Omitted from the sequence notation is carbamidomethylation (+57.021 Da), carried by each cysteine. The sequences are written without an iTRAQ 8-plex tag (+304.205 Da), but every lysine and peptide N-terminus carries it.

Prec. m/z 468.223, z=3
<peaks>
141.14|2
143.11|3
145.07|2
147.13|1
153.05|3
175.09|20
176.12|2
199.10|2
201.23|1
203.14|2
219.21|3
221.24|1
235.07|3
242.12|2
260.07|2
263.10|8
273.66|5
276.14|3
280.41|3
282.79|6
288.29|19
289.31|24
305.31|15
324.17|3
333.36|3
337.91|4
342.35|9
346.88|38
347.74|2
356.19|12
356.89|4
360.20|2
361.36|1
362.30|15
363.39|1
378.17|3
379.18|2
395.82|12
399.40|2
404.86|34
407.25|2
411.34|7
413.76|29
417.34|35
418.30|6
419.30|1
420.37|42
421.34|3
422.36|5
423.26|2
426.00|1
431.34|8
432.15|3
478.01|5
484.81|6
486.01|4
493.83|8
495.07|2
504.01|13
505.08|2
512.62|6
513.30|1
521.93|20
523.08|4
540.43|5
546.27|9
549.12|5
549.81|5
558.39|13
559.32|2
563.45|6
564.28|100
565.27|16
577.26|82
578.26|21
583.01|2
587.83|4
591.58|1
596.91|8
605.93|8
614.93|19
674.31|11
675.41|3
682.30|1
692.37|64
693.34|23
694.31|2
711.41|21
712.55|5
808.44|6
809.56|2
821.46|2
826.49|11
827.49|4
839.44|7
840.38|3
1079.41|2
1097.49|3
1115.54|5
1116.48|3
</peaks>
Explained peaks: y(1) at 175.09, y(2) at 288.29, y(3) at 417.34, y(4) at 577.26, y(4)(2+) at 289.31, y(5) at 692.37, y(5)(2+) at 346.88, y(6) at 839.44, y(6)(2+) at 420.37, b(1) at 362.30, b(3) at 564.28, b(4) at 711.41, b(4)(2+) at 356.19, b(5) at 826.49, b(5)(2+) at 413.76, b(6)(2+) at 493.83, b(7) at 1115.54, b(7)(2+) at 558.39, b(8)(2+) at 614.93, y(5)-H2O at 674.31, y(6)-H2O at 821.46, b(2)-H2O at 431.34, b(3)-H2O at 546.27, b(5)-H2O at 808.44, b(5)-H2O(2+) at 404.86, b(6)-H2O(2+) at 484.81, b(7)-H2O at 1097.49, b(8)-H2O(2+) at 605.93, b(1) 13C at 363.39, y(3) 13C at 418.30, b(2)-H2O 13C at 432.15, b(3) 13C at 565.27, y(4) 13C at 578.26, y(5)-H2O 13C at 675.41, y(5) 13C at 693.34, b(4) 13C at 712.55, b(5)-H2O 13C at 809.56, b(5) 13C at 827.49, y(6) 13C at 840.38, b(7) 13C at 1116.48
Call: GSDFDCELR
Estimated confidence: 0.99
Mods: only the fixed ones | Chemical formula: C51[13C]7H91N16[15N]O21S | Monoisotopic mass: 1401.6501 Da | Explained intensity: 76% | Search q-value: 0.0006 | Precursor neutral mass: 1401.647 Da

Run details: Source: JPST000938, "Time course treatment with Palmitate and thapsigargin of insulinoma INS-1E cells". Source organism: Rattus rattus. The sample: material: INS-1E insulinoma cells; strain: INS-1E. Proteins were proteolysed with trypsin. Acquisition details: instrument LTQ Orbitrap Velos, fragmentation CID. Fragments were measured at unit resolution, so match them within 0.5 m/z.